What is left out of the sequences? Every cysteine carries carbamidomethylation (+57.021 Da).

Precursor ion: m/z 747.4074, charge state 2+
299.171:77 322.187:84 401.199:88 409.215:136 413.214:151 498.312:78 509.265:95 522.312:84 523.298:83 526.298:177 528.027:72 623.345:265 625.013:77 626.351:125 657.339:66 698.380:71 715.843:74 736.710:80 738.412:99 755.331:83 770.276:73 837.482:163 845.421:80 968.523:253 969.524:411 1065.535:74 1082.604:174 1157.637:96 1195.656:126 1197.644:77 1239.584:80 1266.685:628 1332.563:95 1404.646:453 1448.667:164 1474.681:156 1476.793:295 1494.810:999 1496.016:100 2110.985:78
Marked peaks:
y3: 409.215
y5: 623.345
y6: 837.482
y7: 968.523
y9: 1195.656
y10: 1266.685
b3: 299.171
b4: 413.214
b5: 526.298
b6: 657.339
p-H2O++: 738.412
Putative peptide: NIANIMK[hydroxyisobutyryl]TLAYR - probable, 90%
Elemental formula: C66H112N18O19S | Bond coverage: 7 of 11 | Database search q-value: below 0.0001 | Protein's organism: Mus musculus | Order taken from the database: N1-I2, T8-L9, A10-R12

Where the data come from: Sample species: Mus musculus. Recorded for this sample: material: kidney. Proteins were proteolysed with trypsin. For these measurements the instrument was timsTOF Pro. Fragments with a clear isotope pattern were recalculated as singly charged ions.